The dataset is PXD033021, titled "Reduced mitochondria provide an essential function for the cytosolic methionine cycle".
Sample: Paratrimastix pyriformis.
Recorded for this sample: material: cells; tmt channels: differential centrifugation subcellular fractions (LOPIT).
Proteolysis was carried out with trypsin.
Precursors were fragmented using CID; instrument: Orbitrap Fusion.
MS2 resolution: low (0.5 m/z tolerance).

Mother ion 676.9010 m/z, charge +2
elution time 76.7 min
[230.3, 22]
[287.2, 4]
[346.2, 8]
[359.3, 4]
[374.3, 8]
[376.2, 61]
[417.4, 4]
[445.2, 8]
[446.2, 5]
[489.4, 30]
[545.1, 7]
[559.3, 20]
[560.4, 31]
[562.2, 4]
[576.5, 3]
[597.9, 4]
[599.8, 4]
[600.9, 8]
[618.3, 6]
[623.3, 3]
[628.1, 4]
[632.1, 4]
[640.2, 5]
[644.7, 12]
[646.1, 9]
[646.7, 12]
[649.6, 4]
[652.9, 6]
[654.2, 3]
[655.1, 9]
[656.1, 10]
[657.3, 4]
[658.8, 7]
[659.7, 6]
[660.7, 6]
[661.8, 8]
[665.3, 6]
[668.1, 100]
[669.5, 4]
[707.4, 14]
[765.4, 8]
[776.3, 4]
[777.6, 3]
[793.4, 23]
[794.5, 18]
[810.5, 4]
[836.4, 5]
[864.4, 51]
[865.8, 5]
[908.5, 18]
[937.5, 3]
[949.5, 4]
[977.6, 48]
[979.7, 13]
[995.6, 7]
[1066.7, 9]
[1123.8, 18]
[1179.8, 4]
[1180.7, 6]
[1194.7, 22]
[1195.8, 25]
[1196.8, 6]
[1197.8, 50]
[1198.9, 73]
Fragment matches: 287.2 b1, 346.2 a2, 359.3 y1-NH3, 374.3 b2, 376.2 y1, 417.4 a3, 445.2 b3, 489.4 y2, 559.3 b4, 560.4 y3, 618.3 a5, 668.1 precursor-H2O^2, 707.4 y4, 765.4 a6, 776.3 b6-NH3, 793.4 b6, 794.5 y5, 836.4 a7, 864.4 b7, 908.5 y6, 949.5 a8, 977.6 b8, 979.7 y7, 1066.7 y8
Proposed peptide: (+229.16)-GSANSFAIK(+229.16) - 99%
Modifications: a TMT 6/10/11-plex tag on the N-terminus and a TMT 6/10/11-plex tag on K9
Mass error: +0.7 ppm
Share of listed intensity explained: 55%
Backbone bonds with an ion: 8 of 8
Source protein: 40S ribosomal protein S5-2 (PAPYR_2054, A0ABQ8UT22)
Species: Paratrimastix pyriformis
Precursor neutral mass: 1351.787 Da
Order not shown by the fragments: none